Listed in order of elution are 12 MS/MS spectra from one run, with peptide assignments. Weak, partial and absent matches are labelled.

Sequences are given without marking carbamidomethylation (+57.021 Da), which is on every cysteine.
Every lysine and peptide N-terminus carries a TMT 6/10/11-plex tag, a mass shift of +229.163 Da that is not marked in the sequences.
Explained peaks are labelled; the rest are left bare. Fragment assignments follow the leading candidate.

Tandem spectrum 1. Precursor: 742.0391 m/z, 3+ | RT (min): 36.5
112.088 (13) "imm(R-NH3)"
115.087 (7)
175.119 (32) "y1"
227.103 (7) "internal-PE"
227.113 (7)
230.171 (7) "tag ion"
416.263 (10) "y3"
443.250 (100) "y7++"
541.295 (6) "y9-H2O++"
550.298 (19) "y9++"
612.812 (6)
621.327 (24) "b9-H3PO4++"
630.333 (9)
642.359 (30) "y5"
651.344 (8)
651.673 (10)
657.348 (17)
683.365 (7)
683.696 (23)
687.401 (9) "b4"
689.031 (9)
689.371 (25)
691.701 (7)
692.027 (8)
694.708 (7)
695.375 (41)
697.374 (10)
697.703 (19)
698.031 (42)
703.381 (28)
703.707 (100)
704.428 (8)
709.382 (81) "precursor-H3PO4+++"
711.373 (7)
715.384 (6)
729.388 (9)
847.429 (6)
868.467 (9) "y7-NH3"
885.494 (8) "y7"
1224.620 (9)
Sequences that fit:
1. ARTES[+79.9663]RDVDSRPEIQR - 80%
2. ART[+79.9663]ESRDVDSRPEIQR - 5%
The fragments leave the site open.
Protein match: CKLF-like MARVEL transmembrane domain-containing protein 4 (Cmtm4, Q8CJ61)
Measured neutral mass: 2223.095 Da

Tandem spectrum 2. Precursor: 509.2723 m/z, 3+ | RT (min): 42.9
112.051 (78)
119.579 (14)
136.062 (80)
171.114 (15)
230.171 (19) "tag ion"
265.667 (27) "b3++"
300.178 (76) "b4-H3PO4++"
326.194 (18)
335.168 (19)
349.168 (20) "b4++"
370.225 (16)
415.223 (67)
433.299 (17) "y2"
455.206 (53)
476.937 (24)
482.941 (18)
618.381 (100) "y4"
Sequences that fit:
1. GSRS[+79.9663]PNGQGK - 90%
Mods: phosphorylation on S4
Formula: C54[13C]8H107N18[15N]2O22P
Monoisotopic mass: 1524.7816 Da
Error: +8.8 ppm
Protein match: Capping protein inhibiting regulator of actin like (Cracdl, E9Q3M9)
Measured neutral mass: 1524.795 Da

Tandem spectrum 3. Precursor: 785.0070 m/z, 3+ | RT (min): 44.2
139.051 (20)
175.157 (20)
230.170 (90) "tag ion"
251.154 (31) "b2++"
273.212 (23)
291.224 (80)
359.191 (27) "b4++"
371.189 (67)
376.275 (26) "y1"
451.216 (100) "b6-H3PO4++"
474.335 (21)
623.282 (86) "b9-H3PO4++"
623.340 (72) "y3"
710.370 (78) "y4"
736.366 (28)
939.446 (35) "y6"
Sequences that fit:
1. RDTDS[+79.9663]DTQDANDSSCK - 95%
Mods: phosphorylation on S5
Formula: C82[13C]8H148N25[15N]2O42PS
Monoisotopic mass: 2351.9943 Da
Error: +2.1 ppm
Protein match: Disks large-associated protein 4 (Dlgap4, B1AZP2)
Measured neutral mass: 2351.999 Da

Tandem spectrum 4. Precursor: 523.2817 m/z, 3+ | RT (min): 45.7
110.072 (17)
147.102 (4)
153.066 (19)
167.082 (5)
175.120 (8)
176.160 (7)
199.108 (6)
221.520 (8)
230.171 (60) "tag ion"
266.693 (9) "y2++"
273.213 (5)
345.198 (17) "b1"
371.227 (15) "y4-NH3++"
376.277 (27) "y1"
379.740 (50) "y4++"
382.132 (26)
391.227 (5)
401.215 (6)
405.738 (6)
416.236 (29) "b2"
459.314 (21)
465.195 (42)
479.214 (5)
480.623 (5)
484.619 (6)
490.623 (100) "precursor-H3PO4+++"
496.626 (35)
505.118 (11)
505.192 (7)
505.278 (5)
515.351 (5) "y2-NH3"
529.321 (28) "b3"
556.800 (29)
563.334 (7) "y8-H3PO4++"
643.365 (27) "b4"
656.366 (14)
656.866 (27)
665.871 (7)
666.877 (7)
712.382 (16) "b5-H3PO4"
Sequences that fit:
1. DAINS[+79.9663]PERK - 99%
Mods: phosphorylation on S5
Formula: C58[13C]8H113N16[15N]2O23P
Monoisotopic mass: 1566.8173 Da
Error: +3.8 ppm
Protein match: Lysine-specific demethylase 5B (Kdm5b, Q80Y84)
Measured neutral mass: 1566.823 Da

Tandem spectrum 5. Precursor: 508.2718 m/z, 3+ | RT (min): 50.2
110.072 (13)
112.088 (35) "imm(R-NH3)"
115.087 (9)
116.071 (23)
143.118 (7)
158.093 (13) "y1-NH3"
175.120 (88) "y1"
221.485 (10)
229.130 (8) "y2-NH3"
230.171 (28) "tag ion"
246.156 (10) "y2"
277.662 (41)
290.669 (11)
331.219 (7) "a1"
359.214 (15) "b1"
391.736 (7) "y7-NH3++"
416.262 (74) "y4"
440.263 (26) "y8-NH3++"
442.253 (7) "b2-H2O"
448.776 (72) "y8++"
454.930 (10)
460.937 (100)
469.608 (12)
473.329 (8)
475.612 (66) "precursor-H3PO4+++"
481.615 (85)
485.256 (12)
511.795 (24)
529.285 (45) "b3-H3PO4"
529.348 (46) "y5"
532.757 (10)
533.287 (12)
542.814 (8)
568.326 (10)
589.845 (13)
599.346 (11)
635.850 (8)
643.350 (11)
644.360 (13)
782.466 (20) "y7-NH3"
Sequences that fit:
1. ETS[+79.9663]PNRIGLAR - 75%
2. ET[+79.9663]SPNRIGLAR - 25%
The fragments leave the site open.
Protein match: CLIP-associating protein 1 (Clasp1, Q80TV8)
Measured neutral mass: 1521.794 Da

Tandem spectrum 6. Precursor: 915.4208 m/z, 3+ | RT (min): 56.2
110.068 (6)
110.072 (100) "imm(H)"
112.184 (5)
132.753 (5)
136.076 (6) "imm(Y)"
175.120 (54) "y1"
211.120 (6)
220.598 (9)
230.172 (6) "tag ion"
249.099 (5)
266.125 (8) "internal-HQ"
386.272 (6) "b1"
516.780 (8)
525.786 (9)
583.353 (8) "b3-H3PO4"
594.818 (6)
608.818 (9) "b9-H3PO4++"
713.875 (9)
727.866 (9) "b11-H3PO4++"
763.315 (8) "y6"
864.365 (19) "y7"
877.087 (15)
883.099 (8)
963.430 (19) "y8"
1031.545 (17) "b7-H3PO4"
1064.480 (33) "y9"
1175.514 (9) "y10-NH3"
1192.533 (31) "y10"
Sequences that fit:
1. RQS[+79.9663]GLYDGQTHQTVTNCAQDR - 99%
Mods: phosphorylation on S3
Formula: C105[13C]4H176N36[15N]O42PS
Monoisotopic mass: 2743.2336 Da
Error: +2.5 ppm
Protein match: Formin-binding protein 1 (Fnbp1, Q80TY0)
Measured neutral mass: 2743.241 Da

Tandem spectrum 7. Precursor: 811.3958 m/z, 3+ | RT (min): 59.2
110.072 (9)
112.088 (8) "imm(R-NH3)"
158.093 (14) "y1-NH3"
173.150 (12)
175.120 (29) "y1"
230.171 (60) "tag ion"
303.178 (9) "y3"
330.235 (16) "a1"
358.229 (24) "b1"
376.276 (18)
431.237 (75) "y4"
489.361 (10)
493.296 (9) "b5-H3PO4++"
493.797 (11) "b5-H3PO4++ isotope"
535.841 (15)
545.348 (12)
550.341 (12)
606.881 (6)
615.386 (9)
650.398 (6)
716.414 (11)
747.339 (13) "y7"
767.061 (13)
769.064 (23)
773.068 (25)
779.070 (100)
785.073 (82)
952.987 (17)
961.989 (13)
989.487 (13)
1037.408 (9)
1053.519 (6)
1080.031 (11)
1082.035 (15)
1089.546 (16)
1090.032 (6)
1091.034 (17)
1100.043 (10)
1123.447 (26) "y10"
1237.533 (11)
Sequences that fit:
1. QS[+79.9663]SKNLLSCENSDQGAR - 45%
2. QSS[+79.9663]KNLLSCENSDQGAR - 40%
The fragments leave the site open.
Protein match: Glutamate decarboxylase 1 (Gad1, P48318)
Measured neutral mass: 2431.166 Da

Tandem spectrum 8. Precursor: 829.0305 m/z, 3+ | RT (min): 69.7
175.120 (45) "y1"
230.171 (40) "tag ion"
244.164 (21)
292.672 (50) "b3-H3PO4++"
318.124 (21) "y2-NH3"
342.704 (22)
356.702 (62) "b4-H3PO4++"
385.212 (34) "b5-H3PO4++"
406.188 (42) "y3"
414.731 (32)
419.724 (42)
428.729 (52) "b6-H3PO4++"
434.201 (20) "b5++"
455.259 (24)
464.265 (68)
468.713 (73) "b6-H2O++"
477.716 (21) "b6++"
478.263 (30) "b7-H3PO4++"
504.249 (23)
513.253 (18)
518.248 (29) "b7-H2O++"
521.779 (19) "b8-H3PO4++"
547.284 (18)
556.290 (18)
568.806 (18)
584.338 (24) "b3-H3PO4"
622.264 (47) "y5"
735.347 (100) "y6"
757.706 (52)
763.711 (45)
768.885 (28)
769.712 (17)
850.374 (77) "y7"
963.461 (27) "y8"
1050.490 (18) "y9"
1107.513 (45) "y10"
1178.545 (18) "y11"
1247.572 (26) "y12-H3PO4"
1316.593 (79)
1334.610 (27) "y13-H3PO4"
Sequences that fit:
1. RES[+79.9663]QGSVSS[+79.9663]AGSLDLSEACR - 98%
Mods: phosphorylation on S3 and phosphorylation on S9
Formula: C89[13C]4H160N29[15N]O43P2S
Monoisotopic mass: 2484.0556 Da
Error: +5.7 ppm
Protein match: Regulator of G-protein signaling 12 (Rgs12, Q8CGE9)
Measured neutral mass: 2484.070 Da

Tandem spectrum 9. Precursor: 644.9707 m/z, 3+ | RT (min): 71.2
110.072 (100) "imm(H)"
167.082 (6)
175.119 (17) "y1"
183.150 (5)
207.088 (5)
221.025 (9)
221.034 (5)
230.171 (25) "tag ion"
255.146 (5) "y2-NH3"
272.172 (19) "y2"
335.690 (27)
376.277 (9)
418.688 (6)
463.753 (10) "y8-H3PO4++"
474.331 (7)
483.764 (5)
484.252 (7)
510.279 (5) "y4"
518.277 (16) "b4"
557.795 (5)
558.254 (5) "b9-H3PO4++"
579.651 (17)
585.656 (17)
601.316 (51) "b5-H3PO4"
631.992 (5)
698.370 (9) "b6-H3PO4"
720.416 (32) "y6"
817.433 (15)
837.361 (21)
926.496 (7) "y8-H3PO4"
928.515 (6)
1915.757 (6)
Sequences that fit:
1. SSGGT[+79.9663]PLHS[+79.9663]PLHTPR - 98%
Mods: phosphorylation on T5 and phosphorylation on S9
Formula: C74[13C]4H128N23[15N]O29P2
Monoisotopic mass: 1931.8859 Da
Error: +2.3 ppm
Protein match: Serine/threonine-protein kinase BRSK1 (Brsk1, Q5RJI5)
Measured neutral mass: 1931.890 Da

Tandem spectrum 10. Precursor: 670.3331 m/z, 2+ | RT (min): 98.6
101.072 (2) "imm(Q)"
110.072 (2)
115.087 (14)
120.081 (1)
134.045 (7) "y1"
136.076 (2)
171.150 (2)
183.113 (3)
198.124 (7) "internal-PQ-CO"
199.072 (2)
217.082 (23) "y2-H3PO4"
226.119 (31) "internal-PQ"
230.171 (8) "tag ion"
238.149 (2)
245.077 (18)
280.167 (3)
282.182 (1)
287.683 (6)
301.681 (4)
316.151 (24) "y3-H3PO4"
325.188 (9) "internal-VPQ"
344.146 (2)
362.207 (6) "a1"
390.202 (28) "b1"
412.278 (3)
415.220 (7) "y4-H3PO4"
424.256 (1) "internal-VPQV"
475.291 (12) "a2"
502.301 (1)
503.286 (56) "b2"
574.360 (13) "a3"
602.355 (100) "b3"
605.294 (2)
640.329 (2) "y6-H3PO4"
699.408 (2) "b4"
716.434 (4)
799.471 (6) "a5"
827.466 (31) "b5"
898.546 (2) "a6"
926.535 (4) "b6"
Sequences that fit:
1. CLVPQVVT[+79.9663]D - 99%
Mods: phosphorylation on T8
Formula: C52[13C]4H96N12[15N]O20PS
Monoisotopic mass: 1338.6457 Da
Error: +4.4 ppm
Protein match: G-protein coupled receptor 22 (Gpr22, Q8BZL4)
Measured neutral mass: 1338.652 Da

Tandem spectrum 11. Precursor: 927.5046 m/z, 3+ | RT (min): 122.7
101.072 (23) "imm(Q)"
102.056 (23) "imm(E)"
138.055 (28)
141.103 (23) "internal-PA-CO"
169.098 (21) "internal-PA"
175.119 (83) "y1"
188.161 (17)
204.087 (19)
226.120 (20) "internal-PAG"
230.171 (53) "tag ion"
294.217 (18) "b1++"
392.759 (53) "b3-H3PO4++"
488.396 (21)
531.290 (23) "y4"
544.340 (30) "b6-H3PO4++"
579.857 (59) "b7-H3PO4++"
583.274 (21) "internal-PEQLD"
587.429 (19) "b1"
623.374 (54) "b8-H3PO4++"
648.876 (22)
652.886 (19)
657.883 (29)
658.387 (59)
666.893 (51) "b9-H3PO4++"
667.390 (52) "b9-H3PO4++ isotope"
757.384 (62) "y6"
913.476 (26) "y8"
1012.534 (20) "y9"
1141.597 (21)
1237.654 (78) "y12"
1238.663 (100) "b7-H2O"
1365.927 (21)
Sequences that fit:
1. KQS[+79.9663]VFGASSLPAGVGVPEQLDR - 99%
Mods: phosphorylation on S3
Formula: C114[13C]8H201N30[15N]2O39P
Monoisotopic mass: 2779.4675 Da
Error: +8.8 ppm
Protein match: Inositol 1,4,5-trisphosphate-gated calcium channel ITPR3 (Itpr3, P70227)
Measured neutral mass: 2779.492 Da

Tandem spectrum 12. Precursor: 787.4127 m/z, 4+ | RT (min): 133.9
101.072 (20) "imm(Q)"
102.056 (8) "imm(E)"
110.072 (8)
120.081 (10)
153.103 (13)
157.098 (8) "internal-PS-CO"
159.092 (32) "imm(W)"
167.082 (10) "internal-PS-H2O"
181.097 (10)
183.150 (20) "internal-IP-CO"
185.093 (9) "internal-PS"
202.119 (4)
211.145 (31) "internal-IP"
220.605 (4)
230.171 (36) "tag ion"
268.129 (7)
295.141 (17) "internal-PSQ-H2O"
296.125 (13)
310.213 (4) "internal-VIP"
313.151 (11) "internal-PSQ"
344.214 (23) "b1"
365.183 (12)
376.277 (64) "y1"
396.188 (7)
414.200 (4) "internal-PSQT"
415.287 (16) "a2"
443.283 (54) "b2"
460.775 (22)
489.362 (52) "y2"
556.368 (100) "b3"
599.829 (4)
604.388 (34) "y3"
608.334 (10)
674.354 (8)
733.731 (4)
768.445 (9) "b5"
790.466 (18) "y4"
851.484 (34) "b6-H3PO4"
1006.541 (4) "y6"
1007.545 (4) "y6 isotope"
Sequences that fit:
1. NVIPDT[+79.9663]PPSTPLVPSQTSSEWDIK - 75%
2. NVIPDTPPST[+79.9663]PLVPSQTSSEWDIK - 5%
The fragments leave the site open.
Protein match: A kinase anchor protein 11 (Akap11, E9Q777)
Measured neutral mass: 3145.622 Da

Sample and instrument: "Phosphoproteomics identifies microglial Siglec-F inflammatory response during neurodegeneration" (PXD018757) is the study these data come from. In terms of species, the sample is from Mus musculus. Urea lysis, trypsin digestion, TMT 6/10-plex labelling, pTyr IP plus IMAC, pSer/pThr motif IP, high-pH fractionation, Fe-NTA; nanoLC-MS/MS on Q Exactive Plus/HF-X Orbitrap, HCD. The sample: method: TMT labelled, phosphopeptide enrichment, LC-MS/MS. Protease: trypsin. Fragmentation was carried out by HCD.